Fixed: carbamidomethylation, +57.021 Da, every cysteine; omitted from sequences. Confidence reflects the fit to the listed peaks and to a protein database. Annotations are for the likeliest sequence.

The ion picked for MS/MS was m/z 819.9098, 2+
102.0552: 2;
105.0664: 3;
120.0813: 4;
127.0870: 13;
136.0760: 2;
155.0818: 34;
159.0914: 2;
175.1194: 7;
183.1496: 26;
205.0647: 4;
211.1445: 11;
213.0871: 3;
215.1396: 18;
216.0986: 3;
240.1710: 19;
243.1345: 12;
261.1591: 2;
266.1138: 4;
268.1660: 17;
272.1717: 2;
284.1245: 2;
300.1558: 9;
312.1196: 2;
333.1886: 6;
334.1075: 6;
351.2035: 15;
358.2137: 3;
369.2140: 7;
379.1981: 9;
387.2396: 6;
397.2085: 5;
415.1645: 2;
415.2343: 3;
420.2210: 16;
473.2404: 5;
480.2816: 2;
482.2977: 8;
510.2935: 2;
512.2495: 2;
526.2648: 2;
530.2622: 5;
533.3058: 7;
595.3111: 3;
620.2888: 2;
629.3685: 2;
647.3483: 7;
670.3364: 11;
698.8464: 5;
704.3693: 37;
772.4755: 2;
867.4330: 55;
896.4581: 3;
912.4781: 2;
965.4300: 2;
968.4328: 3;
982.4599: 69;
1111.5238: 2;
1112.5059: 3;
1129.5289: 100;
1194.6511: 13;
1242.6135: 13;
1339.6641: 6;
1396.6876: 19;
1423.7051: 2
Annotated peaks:
| m/z | ion |
|---|---|
| 175.1194 | y1 |
| 333.1886 | y3 |
| 420.2210 | y4 |
| 533.3058 | y5 |
| 647.3483 | y6 |
| 704.3693 | y7 |
| 867.4330 | y8 |
| 982.4599 | y9 |
| 1129.5289 | y10 |
| 1242.6135 | y11 |
| 1339.6641 | y12 |
| 670.3364 | y12²⁺ |
| 1396.6876 | y13 |
| 698.8464 | y13²⁺ |
| 243.1345 | b2 |
| 300.1558 | b3 |
| 397.2085 | b4 |
| 510.2935 | b5 |
| 965.4300 | y9-NH3 |
| 1111.5238 | y10-H2O |
| 1112.5059 | y10-NH3 |
| 379.1981 | b4-H2O |
| 215.1396 | a2 |
| 369.2140 | a4 |
| 482.2977 | a5 |
| 127.0870 | int. GP-CO |
| 155.0818 | int. GP |
| 183.1496 | int. PI-CO |
| 211.1445 | int. PI |
| 261.1591 | int. IF |
| 266.1138 | int. EGP-H2O |
| 268.1660 | int. GPI |
| 284.1245 | int. EGP |
| 358.2137 | int. PIF |
| 415.2343 | int. GPIF |
| 473.2404 | int. PIFD |
| 102.0552 | imm(E) |
| 120.0813 | imm(F) |
| 136.0760 | imm(Y) |
Call: LEGPIFDYGNISGTR
Estimated probability: 99%
Elemental formula: C73H111N19O24
Calculated mass: 1637.8049 Da
Precursor error: +0.1 ppm
Matched intensity: 84%
Cleavages seen: 12 of 14
From protein: Ankyrin-3 (ANK3, Q12955)
Position in protein: 4170-4184
Precursor neutral mass: 1637.805 Da

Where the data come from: Taxon: Homo sapiens. Experimental condition: material: kidney tissue; method: LC-MS/MS, Q Exactive HF. Fragmentation technique: HCD.